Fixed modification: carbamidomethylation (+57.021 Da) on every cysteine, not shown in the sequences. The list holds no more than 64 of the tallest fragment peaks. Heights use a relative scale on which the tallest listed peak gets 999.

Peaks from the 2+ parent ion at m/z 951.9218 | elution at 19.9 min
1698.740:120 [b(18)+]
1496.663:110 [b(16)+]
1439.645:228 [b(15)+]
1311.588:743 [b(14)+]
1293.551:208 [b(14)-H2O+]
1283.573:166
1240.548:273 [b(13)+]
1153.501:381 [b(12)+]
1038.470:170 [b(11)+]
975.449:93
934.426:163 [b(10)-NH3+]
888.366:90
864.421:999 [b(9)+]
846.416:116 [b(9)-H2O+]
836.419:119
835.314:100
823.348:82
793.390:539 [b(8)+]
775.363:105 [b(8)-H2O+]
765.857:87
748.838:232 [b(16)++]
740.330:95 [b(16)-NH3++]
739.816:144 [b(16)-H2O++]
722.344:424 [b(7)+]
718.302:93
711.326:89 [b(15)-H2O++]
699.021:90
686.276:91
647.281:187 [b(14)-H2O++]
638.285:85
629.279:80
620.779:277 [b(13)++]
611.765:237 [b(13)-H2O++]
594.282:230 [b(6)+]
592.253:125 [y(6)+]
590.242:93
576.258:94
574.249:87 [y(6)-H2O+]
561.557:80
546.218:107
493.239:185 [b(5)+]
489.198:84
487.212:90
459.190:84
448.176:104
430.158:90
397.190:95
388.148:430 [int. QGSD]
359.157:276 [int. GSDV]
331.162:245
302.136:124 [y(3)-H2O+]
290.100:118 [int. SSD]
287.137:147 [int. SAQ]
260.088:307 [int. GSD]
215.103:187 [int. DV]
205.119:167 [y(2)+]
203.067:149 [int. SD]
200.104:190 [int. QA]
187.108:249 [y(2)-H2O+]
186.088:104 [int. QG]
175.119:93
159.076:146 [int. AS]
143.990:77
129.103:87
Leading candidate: KGGSYTQAASSDSAQGSDVS - 99%
PTMs: none | Monoisotopic mass: 1901.8239 Da | Bonds covered: 12 of 19 | Organism: Homo sapiens | Termini: one end was not made by the enzyme

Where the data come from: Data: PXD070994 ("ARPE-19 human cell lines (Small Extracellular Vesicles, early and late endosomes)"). Organism: Homo sapiens. Sample conditions: strain: ARPE-19; material: late endosomes; genotype: wild type. The digestion used trypsin. MS used: Q Exactive HF.